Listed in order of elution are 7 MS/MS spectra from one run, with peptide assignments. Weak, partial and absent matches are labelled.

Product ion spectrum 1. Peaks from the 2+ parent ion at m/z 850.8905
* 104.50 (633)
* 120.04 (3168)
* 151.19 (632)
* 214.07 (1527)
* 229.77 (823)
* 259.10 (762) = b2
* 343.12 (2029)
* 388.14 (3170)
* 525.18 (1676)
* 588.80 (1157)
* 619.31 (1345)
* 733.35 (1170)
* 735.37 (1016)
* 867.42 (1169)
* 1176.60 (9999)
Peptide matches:
* EELAGFFPEMDPYR (confidence 0.60)
* other (confidence 0.40)

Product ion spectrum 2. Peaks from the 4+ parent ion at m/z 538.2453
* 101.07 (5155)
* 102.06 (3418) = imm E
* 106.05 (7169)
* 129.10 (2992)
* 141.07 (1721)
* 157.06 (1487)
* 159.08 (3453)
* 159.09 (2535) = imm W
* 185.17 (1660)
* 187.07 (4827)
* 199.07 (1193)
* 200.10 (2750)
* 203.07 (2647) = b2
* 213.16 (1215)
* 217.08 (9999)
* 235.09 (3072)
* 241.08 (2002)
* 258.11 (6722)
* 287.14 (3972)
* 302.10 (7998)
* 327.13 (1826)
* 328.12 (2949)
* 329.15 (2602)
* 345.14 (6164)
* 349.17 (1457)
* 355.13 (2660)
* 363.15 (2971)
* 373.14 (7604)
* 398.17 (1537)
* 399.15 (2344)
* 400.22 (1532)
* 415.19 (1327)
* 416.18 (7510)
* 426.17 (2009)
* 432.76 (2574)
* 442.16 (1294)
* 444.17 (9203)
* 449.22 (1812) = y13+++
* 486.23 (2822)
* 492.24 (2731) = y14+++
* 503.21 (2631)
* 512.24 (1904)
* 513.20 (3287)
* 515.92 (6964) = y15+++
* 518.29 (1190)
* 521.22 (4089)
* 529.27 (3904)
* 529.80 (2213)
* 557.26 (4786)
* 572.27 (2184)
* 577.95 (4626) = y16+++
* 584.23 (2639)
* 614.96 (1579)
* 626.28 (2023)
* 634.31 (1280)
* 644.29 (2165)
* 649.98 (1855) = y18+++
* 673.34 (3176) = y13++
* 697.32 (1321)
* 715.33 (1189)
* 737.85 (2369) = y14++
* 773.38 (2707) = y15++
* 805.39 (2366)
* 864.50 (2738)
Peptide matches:
* SDSEWAEGSEGGRVEEGRGR (confidence 0.90)
Taxon: Acididesulfobacillus acetoxydans
Likely also present: ADDAALSAQES (2+), giving 106.05: y1; 187.07: b2; 235.09: y2; 302.10: b3; 363.15: y3; 373.14: b4; 444.17: b5; 521.22: y5; 557.26: b6; 634.31: y6; 644.29: b7; 715.33: b8

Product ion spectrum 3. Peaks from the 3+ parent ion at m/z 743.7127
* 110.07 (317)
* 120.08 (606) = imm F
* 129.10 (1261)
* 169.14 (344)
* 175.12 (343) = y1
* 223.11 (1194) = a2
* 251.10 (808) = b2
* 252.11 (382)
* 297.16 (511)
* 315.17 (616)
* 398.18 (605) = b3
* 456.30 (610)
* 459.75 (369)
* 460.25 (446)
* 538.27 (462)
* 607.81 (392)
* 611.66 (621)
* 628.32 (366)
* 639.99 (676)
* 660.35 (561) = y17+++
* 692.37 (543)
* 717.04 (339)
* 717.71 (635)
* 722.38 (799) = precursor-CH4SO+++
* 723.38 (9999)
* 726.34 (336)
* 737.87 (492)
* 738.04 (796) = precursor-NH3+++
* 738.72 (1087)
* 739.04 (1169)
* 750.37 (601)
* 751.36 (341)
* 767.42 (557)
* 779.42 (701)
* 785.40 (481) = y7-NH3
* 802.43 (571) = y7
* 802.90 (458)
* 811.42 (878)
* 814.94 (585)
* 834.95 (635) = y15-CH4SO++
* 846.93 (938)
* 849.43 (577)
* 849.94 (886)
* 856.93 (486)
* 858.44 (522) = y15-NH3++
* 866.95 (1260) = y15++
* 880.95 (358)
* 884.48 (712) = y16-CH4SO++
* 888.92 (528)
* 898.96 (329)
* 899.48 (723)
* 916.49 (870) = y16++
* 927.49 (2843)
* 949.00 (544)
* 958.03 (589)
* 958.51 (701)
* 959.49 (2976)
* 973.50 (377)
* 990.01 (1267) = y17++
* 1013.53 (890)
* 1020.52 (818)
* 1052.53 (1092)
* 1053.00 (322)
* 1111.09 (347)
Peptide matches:
* SYFVEANRQKGM(ox)TGENLLR (confidence 0.90)
Taxon: Acididesulfobacillus acetoxydans

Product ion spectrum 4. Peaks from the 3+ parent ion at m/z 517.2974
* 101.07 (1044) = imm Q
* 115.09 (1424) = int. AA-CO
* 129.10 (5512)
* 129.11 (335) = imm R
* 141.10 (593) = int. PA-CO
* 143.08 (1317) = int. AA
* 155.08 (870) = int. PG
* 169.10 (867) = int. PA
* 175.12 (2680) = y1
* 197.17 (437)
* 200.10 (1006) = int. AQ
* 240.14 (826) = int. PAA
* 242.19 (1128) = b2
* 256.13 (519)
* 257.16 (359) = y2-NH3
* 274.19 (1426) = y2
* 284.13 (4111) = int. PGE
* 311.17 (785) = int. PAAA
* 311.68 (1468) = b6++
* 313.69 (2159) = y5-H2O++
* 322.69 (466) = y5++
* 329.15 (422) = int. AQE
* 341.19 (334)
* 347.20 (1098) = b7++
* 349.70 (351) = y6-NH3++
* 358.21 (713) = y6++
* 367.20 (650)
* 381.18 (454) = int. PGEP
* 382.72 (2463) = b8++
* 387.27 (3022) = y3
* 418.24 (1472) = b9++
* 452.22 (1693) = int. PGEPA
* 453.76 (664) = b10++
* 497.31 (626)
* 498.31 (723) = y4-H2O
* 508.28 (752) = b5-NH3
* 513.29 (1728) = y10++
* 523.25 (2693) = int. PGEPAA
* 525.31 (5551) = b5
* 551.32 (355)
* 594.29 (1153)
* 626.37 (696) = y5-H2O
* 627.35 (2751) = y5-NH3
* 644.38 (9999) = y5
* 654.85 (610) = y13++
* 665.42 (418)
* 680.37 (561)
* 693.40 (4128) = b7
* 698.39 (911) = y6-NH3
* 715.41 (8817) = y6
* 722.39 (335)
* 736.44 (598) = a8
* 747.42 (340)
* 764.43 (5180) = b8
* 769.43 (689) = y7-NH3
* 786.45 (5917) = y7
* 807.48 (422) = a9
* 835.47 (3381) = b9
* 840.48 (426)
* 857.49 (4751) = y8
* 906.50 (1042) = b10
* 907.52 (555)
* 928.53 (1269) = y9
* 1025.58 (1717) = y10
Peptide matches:
* KIPGEPAAAAQELVR (confidence 0.99)
Taxon: Acididesulfobacillus acetoxydans

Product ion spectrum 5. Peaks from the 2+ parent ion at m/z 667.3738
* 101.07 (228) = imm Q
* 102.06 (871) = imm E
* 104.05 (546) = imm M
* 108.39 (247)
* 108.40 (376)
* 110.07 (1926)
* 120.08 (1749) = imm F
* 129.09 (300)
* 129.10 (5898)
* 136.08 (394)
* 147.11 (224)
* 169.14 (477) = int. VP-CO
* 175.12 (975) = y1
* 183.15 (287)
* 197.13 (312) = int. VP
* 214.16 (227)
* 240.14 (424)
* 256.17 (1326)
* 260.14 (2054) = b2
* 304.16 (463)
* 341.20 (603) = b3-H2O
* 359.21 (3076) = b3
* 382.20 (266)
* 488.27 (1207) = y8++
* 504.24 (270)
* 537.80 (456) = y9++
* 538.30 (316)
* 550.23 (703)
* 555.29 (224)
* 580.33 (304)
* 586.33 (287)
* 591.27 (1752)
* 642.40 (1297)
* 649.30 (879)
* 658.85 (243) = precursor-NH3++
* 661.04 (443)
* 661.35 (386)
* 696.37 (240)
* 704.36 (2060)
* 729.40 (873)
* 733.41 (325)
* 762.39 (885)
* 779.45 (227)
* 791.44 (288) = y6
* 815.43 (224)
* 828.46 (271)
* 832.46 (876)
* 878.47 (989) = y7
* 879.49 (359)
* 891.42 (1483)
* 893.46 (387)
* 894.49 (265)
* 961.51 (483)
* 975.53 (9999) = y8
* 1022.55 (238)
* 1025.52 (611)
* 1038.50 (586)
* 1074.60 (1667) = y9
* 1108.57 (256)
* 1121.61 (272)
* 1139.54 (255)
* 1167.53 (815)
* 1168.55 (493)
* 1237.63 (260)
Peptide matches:
* MKVPSFELQVR (confidence 0.99)
Taxon: Acididesulfobacillus acetoxydans
Likely also present: RYDDVLEFEKLSAEER (3+), giving 304.16: y2; 550.23: b4; 591.27: y5; 649.30: b5; 704.36: y6; 762.39: b6; 832.46: y7; 891.42: b7; 1038.50: b8; 1108.57: y9; 1167.53: b9

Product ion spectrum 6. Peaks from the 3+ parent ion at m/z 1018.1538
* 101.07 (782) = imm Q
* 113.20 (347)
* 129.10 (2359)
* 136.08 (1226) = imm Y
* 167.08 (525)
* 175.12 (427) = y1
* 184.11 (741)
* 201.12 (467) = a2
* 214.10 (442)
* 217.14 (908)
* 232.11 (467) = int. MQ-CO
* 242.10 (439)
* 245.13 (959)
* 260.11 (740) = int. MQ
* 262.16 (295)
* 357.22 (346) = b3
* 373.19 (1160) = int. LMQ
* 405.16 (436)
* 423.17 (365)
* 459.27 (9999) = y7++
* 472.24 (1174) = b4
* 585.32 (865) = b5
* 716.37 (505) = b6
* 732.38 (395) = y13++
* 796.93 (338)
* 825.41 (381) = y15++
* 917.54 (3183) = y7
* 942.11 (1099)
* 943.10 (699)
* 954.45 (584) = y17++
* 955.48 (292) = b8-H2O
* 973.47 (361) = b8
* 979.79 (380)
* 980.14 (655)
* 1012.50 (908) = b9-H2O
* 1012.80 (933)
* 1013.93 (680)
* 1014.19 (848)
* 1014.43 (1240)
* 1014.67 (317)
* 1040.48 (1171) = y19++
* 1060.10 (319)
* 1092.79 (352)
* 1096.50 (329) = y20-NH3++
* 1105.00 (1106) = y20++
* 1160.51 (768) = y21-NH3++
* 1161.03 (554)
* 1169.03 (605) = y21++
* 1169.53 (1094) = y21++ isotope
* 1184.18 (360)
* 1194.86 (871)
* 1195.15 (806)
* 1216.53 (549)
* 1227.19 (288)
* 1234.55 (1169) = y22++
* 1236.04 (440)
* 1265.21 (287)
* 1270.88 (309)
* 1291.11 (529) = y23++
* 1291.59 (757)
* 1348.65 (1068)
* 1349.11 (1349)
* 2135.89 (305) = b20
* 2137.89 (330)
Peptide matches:
* DLKDLMQEGDEEGEGMSGVDPRYVINR (confidence 0.90)
Taxon: Acididesulfobacillus acetoxydans

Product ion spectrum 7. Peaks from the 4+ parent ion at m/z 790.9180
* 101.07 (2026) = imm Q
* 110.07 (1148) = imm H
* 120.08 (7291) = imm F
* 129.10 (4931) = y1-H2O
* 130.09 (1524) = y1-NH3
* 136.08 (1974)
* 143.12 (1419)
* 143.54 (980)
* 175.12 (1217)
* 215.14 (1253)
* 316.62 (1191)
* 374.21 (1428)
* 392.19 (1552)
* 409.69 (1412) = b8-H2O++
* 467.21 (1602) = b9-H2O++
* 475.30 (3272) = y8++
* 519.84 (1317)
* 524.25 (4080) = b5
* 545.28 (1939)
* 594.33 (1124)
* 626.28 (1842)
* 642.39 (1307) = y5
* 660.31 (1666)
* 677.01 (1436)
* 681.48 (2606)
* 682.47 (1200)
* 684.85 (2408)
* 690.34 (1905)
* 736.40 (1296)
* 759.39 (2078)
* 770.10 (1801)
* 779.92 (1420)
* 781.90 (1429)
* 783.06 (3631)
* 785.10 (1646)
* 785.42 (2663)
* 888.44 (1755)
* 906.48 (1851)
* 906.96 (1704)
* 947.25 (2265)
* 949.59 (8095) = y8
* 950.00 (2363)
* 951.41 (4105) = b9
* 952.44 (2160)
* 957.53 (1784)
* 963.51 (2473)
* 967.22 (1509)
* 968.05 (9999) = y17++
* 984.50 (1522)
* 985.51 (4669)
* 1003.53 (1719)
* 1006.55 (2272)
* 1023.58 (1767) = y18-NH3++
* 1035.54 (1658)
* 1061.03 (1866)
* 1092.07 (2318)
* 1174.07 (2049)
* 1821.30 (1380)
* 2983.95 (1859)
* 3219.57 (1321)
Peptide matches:
* HLEGSPSQDFQPMNVNFGLLPPLPERIK (confidence 0.60)
* other (confidence 0.40)

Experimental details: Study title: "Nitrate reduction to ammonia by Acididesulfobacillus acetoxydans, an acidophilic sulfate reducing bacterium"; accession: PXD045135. The sample under study is from Acididesulfobacillus acetoxydans. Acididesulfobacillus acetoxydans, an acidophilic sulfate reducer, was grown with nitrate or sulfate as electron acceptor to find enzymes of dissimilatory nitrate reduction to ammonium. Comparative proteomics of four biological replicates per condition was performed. Conditions of this sample: strain: DSM 29876; material: cells; medium: anoxic basal medium with glycerol and yeast extract; time: mid-exponential phase; treatment: sulfate as electron acceptor (20 mM sulfate). Proteolytic enzyme: trypsin. The measurements used Orbitrap Exploris 480 as the mass spectrometer and HCD for fragmentation.